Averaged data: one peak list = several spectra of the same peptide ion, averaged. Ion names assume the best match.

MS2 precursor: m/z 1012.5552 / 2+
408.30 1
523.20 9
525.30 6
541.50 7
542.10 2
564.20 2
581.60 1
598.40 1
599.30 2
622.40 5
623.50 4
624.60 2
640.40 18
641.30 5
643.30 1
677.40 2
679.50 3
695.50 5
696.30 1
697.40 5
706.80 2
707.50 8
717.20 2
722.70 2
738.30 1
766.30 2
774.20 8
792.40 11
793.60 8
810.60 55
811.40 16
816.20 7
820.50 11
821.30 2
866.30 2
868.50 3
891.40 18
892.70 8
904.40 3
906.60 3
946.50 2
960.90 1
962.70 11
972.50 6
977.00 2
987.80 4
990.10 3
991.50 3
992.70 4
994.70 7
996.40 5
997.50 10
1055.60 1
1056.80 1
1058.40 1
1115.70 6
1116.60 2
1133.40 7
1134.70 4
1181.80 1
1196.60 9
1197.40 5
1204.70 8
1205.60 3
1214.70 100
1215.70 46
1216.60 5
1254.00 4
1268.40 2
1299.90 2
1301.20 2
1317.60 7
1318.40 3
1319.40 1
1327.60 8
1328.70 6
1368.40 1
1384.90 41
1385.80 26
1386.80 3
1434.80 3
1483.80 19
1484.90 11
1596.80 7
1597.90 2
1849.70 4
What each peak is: 707.50 [y5] | 820.50 [y6 +L] | 891.40 [y7 +A] | 1214.70 [y10 +PLI] | 1384.90 [y12 +GL] | 1483.80 [y13 +V] | 906.60 [y16^2 +NTL] | 541.50 [b5] | 640.40 [b6 +V] | 697.40 [b7 +G] | 810.60 [b8 +L] | 1204.70 [b12] | 523.20 [b5-H2O] | 622.40 [b6-H2O] | 679.50 [b7-H2O] | 792.40 [b8-H2O] | 1115.70 [b11-H2O] | 1299.90 [b13-H2O] | 992.70 [a10] | 641.30 [b6 iso1] | 811.40 [b8 iso1] | 1205.60 [b12 iso1] | 1215.70 [y10 iso1] | 1385.80 [y12 iso1] | 1484.90 [y13 iso1]
Peptide call: DPNTLVGLPLIALC[Carbamidomethyl]QMLR, 0.99
Elemental formula: C89H154N24O25S2
Matched intensity: 66%
Backbone bonds with an ion: 8 of 17
From protein: 7-methyl-GTP pyrophosphatase (yceF, P0A729)
Location: 168-185
Order taken from the database: D1-P2, N3-L5, P9-I11, C14-R18

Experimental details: Source organism: Escherichia coli. Peptide fragmentation: CID. Low-resolution MS/MS; allow 0.5 m/z on fragment masses.